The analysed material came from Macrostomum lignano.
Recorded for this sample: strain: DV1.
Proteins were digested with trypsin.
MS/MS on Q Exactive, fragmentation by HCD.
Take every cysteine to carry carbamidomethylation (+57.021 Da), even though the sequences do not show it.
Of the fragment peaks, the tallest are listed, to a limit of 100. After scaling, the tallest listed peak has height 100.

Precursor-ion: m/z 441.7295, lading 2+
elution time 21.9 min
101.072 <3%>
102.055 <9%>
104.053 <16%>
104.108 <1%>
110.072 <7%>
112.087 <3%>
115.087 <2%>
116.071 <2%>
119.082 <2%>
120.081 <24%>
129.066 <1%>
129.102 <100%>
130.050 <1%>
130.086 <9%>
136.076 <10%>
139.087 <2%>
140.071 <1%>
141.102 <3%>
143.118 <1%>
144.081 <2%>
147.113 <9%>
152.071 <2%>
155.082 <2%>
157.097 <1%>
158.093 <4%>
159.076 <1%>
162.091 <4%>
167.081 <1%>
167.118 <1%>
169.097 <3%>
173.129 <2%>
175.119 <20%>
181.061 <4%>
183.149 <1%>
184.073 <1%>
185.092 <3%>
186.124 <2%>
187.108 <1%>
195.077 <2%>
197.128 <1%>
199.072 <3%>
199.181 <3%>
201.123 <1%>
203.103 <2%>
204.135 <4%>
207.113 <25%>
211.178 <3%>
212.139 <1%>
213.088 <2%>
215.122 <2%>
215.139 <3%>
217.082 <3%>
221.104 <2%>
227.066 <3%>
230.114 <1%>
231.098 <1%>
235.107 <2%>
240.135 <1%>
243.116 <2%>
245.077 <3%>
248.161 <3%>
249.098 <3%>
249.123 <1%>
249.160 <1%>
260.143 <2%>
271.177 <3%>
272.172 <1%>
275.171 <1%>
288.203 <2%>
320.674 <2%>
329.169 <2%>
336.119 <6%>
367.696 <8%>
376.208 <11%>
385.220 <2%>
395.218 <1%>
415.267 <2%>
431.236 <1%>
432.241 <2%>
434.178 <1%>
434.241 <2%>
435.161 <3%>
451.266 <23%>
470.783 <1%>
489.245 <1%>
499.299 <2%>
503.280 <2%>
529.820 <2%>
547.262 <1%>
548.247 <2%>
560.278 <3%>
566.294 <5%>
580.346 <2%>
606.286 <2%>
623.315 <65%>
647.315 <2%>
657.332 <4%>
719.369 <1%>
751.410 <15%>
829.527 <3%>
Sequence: MKGDYLR (secure, 99%)
Theoretical neutral mass: 881.4429 Da | Share of listed intensity explained: 38%
Peak labels:
- imm(M), 104.053
- imm(R-NH3), 112.087
- imm(Y), 136.076
- y(1)-NH3, 158.093
- y(1), 175.119
- b(2)-NH3, 243.116
- b(2), 260.143
- y(2)-NH3, 271.177
- y(2), 288.203
- internal-GDY, 336.119
- y(6)-NH3^2+, 367.696
- y(6)^2+, 376.208
- y(3)-NH3, 434.241
- y(3), 451.266
- y(4), 566.294
- y(5)-NH3, 606.286
- y(5), 623.315
- y(6), 751.410